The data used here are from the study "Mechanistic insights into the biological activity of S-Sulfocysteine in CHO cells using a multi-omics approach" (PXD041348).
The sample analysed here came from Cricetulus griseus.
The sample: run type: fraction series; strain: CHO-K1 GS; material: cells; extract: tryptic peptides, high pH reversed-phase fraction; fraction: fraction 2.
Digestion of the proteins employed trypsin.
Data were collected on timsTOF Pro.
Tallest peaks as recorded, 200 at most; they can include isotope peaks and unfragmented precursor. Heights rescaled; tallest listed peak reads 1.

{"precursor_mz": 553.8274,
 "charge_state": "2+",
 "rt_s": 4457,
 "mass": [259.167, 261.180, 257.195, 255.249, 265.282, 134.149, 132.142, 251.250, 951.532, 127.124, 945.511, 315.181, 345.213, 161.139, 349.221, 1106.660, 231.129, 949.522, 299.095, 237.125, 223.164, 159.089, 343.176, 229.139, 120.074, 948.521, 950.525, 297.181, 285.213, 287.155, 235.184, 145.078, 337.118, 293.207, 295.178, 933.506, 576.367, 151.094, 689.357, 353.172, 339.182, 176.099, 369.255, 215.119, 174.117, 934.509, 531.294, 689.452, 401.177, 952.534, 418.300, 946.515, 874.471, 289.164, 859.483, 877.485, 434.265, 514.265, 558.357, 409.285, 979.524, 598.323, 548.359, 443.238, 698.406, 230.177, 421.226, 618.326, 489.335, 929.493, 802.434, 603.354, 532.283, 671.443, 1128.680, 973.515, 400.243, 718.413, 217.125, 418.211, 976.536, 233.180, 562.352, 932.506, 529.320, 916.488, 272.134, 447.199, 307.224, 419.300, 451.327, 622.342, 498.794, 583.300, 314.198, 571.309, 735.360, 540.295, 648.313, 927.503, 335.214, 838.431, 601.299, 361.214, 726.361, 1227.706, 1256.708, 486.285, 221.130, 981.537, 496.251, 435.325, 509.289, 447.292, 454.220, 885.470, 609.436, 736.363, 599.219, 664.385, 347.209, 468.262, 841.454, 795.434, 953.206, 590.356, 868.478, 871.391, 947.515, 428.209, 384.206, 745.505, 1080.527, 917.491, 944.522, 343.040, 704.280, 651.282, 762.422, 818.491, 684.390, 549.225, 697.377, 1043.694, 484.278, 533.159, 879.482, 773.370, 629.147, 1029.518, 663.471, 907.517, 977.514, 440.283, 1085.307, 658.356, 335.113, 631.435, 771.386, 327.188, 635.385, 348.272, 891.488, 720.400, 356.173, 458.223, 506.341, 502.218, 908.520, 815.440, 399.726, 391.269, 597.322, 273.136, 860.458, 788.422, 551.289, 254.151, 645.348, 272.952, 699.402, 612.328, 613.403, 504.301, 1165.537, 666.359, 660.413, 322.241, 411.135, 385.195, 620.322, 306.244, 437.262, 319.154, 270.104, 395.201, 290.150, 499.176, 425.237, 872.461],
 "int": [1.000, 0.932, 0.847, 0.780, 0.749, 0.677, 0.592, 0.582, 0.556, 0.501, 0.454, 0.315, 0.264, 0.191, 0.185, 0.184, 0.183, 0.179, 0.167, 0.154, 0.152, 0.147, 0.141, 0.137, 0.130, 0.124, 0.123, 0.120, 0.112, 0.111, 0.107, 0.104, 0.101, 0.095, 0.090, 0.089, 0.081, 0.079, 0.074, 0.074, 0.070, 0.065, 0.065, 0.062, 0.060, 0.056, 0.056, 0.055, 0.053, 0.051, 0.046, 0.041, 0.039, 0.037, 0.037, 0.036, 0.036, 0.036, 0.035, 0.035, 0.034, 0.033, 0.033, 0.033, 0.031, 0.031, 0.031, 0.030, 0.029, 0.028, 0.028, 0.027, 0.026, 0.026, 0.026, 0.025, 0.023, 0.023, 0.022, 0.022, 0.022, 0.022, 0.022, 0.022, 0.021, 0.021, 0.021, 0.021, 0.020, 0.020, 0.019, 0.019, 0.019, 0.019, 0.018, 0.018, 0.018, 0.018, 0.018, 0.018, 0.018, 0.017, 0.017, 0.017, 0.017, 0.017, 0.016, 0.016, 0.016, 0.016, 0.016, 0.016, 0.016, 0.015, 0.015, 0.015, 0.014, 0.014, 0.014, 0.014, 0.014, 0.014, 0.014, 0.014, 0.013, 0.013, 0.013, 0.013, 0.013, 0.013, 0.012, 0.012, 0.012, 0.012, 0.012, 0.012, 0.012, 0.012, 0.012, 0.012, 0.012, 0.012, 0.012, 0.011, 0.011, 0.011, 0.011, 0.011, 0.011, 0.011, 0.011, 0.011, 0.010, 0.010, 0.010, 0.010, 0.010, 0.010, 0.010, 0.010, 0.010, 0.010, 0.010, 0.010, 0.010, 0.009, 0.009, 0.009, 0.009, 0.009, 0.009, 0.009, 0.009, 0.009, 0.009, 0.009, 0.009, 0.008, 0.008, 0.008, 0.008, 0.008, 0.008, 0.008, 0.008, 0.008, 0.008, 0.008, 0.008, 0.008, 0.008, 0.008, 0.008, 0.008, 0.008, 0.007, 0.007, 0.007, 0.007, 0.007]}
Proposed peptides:
1. [+304.2071]-IASLEGGR - 90%
Elemental formula: C41[13C]7H84N12[15N]2O15
Monoisotopic mass: 1105.6416 Da
Mass error: -1.2 ppm
Precursor neutral mass: 1105.640 Da
Marked peaks:
m/z 134.15: tag reporter
m/z 132.14: tag reporter
m/z 127.12: tag reporter
m/z 1106.66: precursor+
m/z 576.37: b3+
m/z 689.36: y7+
m/z 531.29: y5+
m/z 689.45: b4+
m/z 401.18: y4-NH3+
m/z 418.30: b1+
m/z 289.16: y3+
m/z 514.27: y5-NH3+
m/z 558.36: b3-H2O+
m/z 618.33: y6+
m/z 489.34: b2+
m/z 671.44: b4-H2O+
m/z 418.21: y4+
m/z 272.13: y3-NH3+
m/z 419.30: b1+ 13C
m/z 601.30: y6-NH3+
m/z 818.49: b5+
m/z 273.14: y3-NH3+ 13C